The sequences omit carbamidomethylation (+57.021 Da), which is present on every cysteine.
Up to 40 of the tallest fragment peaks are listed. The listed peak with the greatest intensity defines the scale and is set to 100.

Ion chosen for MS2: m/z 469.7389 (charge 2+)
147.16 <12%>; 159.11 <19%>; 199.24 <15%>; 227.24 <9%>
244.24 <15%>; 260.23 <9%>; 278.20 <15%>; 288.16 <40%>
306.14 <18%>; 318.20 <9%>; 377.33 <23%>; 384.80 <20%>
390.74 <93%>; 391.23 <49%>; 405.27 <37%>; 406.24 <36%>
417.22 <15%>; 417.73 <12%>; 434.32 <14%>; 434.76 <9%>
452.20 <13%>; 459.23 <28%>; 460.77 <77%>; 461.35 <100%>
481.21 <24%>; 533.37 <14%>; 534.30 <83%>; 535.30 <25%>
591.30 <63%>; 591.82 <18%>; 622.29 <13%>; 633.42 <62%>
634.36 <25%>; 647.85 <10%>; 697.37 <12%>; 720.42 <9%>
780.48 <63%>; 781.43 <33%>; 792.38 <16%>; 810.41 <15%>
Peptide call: ASFVQQMK (99%)
PTMs: none
Molecular formula: C41H67N11O12S
Matched intensity: 56%
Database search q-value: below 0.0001
Source protein: S1 motif domain-containing protein (AB1Y20_008465, A0AB34IUL3)
Organism: Prymnesium parvum
Precursor neutral mass: 937.463 Da
Order taken from the database: Q6-M7
Labelled peaks:
147.16  y1
159.11  b2
260.23  y2-H2O
278.20  y2 or a3
288.16  b3-H2O
306.14  b3
390.74  y6^2
405.27  b4
434.32  y7^2
460.77  p-H2O^2
533.37  b5
534.30  y4
535.30  y4 M+1
633.42  y5
634.36  y5 M+1
780.48  y6
781.43  y6 M+1
792.38  b7

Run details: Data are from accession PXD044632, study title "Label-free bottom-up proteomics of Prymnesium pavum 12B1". The sample was obtained from Prymnesium parvum. Conditions of this sample: strain: 12B1; material: lyophilized cell pellet; extract: tryptic peptides (urea/SDS lysate). The protease used was trypsin. Acquired on Orbitrap Fusion with CID. Fragment m/z values are accurate only to about 0.5.